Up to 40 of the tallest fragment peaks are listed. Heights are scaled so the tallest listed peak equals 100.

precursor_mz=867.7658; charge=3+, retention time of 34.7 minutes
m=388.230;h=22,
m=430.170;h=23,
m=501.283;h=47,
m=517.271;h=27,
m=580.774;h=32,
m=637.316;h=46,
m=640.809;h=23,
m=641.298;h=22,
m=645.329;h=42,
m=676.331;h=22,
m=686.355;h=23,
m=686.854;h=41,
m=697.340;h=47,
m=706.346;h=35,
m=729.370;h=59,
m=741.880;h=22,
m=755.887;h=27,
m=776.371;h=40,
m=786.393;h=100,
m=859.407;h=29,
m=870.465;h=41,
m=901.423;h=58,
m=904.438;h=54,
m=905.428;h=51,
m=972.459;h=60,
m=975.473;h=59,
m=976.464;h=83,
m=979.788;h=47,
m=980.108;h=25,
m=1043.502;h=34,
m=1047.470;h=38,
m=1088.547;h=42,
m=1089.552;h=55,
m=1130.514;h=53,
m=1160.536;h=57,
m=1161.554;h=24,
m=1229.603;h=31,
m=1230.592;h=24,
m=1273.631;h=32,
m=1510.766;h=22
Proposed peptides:
1. MITGAAQMDGAILVVSAADGPMPQTR	90%
Molecular formula: C109H185N31O36S3
Monoisotopic mass: 2600.2761 Da
Error: -0.2 ppm
Explained intensity: 35%
Observed mass: 2600.276 Da
Peptide ends: one end was not made by the enzyme
Annotated peaks: 501.283 y4+, 729.370 y6+, 786.393 y7+, 901.423 y8+, 972.459 y9+, 1043.502 y10+, 1047.470 b11+, 1130.514 y11+, 1160.536 b12+, 1229.603 y12+, 1273.631 b13+

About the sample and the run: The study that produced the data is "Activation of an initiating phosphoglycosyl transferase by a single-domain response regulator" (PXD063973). The biological source of the sample is Myxococcus xanthus DK 1622. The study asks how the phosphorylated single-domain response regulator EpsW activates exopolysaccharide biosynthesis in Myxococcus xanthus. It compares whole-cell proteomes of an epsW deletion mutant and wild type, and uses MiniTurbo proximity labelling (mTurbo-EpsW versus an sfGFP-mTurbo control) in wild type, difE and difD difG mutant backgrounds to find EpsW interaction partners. Peptides were produced with trypsin as the protease. MS instrument: Orbitrap Exploris 480 | fragmentation: HCD.